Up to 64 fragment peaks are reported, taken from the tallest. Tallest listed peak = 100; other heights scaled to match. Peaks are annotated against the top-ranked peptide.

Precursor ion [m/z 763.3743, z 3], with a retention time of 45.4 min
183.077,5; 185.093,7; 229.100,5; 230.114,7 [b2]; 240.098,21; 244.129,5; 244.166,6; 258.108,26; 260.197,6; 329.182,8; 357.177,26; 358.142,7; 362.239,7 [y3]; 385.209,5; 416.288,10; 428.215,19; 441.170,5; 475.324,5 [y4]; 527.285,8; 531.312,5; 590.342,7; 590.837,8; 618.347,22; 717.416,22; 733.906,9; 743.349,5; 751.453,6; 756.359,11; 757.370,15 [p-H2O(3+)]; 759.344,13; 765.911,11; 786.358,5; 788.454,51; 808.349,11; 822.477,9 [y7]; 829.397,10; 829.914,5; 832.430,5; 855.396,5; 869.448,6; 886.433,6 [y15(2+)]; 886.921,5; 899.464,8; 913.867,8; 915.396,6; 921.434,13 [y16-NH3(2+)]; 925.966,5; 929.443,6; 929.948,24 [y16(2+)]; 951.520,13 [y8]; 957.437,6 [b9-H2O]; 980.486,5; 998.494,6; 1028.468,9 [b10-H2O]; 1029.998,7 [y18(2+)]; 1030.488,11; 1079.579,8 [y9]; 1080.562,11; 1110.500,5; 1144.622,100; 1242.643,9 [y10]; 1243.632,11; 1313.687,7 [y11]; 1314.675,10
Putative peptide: QTTVSNSQ(deam)QAYQEAFEISKK (confidence 30%); QTTVSNSQQ(deam)AYQEAFEISKK (confidence 25%); QTTVSNSQQAYQ(deam)EAFEISKK (confidence 20%); QTTVSN(deam)SQQAYQEAFEISKK (confidence 20%)
Positional isomers that this scan does not fully resolve.
Organism: Homo sapiens

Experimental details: Organism: Homo sapiens. Sample details: health: colorectal cancer. The digesting enzyme was trypsin. Acquisition details: instrument Q Exactive, fragmentation HCD.